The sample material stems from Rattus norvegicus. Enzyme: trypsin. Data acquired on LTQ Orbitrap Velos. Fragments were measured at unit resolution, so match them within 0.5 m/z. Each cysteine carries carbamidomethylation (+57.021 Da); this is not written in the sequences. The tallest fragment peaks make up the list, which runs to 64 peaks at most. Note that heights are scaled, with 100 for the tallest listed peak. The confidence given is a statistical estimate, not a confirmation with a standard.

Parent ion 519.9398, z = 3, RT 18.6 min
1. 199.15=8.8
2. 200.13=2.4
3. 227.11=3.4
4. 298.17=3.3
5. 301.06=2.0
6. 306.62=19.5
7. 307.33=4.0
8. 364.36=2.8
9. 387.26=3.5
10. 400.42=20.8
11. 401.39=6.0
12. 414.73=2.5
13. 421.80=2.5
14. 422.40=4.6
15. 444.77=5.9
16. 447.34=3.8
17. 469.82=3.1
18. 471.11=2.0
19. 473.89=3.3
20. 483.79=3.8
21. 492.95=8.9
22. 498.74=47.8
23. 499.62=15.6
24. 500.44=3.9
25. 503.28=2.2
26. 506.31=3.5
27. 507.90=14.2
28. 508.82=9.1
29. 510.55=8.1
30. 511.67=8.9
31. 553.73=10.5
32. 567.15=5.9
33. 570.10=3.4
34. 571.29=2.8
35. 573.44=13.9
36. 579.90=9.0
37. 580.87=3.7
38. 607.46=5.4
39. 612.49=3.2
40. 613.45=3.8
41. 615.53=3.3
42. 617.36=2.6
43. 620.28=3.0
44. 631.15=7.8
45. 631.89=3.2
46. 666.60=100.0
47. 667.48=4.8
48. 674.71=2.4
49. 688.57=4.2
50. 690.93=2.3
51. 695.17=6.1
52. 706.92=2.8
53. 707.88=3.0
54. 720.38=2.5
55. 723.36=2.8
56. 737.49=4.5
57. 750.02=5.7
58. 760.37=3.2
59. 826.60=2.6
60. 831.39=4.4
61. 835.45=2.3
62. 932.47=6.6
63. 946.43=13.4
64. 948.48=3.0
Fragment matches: {"199.15": "a2", "227.11": "b2", "298.17": "b3", "306.62": "y5 2+", "364.36": "y6 2+", "400.42": "y3", "401.39": "y3 M+1", "421.80": "y7 2+", "473.89": "b8 2+", "573.44": "y9 2+", "579.90": "b10 2+", "612.49": "y5", "666.60": "y11 2+", "831.39": "b7", "946.43": "b8"}
Best match: LIADFRDDPDPRK - 99%
Modifications: none; Elemental formula: C68H108N20O22; Theoretical neutral mass: 1556.7947 Da; Mass error: +1.8 ppm; Bonds covered: 7 of 12; From protein: Aspartate aminotransferase, cytoplasmic (Got1, P13221); Position in protein: 21-33; Protein's organism: Rattus norvegicus; Neutral mass: 1556.798 Da; Order not shown by the fragments: F5-R6, P9-D10, P11-K13